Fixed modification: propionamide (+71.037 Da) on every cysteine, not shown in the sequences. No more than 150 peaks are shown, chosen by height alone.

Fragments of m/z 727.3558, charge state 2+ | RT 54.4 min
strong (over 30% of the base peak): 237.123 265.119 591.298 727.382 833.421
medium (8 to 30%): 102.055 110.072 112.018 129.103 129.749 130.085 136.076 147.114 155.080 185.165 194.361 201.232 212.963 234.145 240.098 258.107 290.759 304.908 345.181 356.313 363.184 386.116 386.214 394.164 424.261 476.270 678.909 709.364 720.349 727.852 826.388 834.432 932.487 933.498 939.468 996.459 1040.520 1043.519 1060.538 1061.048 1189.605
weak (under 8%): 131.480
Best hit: TYQEVVWAVCGK (prob. 75%); alternatively TYEQVVWAVCGK (prob. 15%)
Observed mass: 1452.697 Da
Explained peaks, assuming the first: 147.114 y1, 833.421 y7, 932.487 y8, 1189.605 y10, 265.119 b2, 720.349 b6, 129.103 y1-18, 130.085 y1-17, 1043.519 y9-18, 237.123 a2, 102.055 imm(E), 136.076 imm(Y), 933.498 y8 M+1

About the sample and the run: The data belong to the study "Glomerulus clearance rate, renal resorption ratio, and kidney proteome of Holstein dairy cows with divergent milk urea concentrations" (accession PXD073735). Source species: Bos taurus. Conditions of this sample: strain: German Holstein; material: kidney cortex and medulla; medium: total mixed ration, 15% crude protein. Proteins were proteolysed with trypsin. Note that the instrument was Q Exactive HF.